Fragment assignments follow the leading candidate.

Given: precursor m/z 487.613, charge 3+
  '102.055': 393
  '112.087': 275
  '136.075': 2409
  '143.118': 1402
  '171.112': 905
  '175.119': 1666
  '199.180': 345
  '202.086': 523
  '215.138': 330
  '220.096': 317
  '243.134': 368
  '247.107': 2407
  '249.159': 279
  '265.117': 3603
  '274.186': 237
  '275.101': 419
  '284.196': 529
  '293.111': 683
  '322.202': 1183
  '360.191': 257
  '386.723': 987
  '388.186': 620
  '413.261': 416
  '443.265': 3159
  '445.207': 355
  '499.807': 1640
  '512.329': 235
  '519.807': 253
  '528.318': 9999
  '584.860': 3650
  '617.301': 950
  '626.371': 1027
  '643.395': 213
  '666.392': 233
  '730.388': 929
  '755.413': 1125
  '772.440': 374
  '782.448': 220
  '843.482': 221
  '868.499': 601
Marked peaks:
* 175.12 = y1 +R
* 274.19 = y2 +V
* 643.40 = y5 +NVR
* 322.20 = y5++
* 772.44 = y6 +E
* 386.72 = y6++
* 443.27 = y7++ +L
* 499.81 = y8++ +L
* 528.32 = y9++ +G
* 584.86 = y10++ +L
* 666.39 = y11++ +Y
* 293.11 = b2 +EY
* 413.26 = y3-NH3
* 512.33 = y4-NH3
* 626.37 = y5-NH3
* 755.41 = y6-NH3
* 868.50 = y7-NH3
* 519.81 = y9-NH3++
* 275.10 = b2-H2O
* 388.19 = b3-H2O
* 445.21 = b4-H2O
* 102.06 = a1
* 265.12 = a2
* 143.12 = internal-LG-CO
* 171.11 = internal-LG
* 215.14 = internal-LE-CO
* 243.13 = internal-LE
* 284.20 = internal-LGL
* 112.09 = imm R-NH3
* 136.08 = imm Y
Top candidate: EYLGLLENVRVR
Confidence: almost certain
PTMs: none
Chemical formula: C65H109N19O19
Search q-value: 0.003
Observed mass: 1459.817 Da

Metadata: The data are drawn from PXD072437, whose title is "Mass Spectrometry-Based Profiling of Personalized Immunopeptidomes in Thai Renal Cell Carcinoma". The origin of the sample is Homo sapiens. No protease was added before measurement. Spectrometer: Q Exactive HF.